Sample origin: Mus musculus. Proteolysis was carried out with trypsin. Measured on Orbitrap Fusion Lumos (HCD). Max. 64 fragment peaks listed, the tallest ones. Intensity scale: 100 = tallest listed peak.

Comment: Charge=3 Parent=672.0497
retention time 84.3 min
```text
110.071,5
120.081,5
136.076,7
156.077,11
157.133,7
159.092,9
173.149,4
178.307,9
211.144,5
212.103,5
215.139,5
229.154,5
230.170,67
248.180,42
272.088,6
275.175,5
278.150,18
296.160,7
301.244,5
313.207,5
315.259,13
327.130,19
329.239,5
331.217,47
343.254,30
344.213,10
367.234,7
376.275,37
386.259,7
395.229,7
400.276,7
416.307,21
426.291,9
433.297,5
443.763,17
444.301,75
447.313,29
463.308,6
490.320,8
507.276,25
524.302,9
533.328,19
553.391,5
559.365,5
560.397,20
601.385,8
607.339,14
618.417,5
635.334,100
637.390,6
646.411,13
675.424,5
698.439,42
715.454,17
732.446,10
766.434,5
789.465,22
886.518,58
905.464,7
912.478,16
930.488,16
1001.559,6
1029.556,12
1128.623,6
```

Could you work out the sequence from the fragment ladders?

A neutral mass of 2013.127 Da follows from the precursor at m/z 672.0497 with charge 3+.

y series, reading in from the C-terminus, initial value water plus a proton (19.018):
y1 376.275: +357.257 = K(+229.16)
y2 447.313: +71.038 = A
y3 560.397: +113.084 = L/I
y4 675.424: +115.027 = D
y5 732.446: +57.022 = G
y6 789.465: +57.019 = G
y7 886.518: +97.053 = P
From the last y ion to the whole peptide (MH+): 1127.62 = a gap of unknown composition

b ladder (N-terminus first), start = proton (1.007):
b1 344.213: +343.206 = N with the terminal +229.16
b2 507.276: +163.063 = Y
b3 635.334: +128.058 = Q
b 930.488: +295.154 = a gap of unknown composition
b 1029.556: +99.068 = V
b 1128.623: +99.067 = V

What the steps support is (tmt)-NYQ<295.154>VVPGGDLAK(tmt); they leave the rest open. L is written for L/I.

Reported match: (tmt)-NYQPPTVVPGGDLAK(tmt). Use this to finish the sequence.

PPT weighs 295.153, for the gap of 295.154.
The whole peptide comes to 2013.130 Da, against 2013.127 measured.

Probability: 99%
Identified fragments:
  136.076 imm. Y
  212.103 internal PGG
  230.170 intact tag
  278.150 internal PPT-H2O
  296.160 internal PPT
  327.130 internal PGGD
  344.213 b1
  376.275 y1
  395.229 internal PPTV
  443.763 y7++
  447.313 y2
  507.276 b2
  560.397 y3
  607.339 a3
  635.334 b3
  675.424 y4
  732.446 y5
  789.465 y6
  886.518 y7
  912.478 b6-H2O
  930.488 b6
  1001.559 a7
  1029.556 b7
  1128.623 b8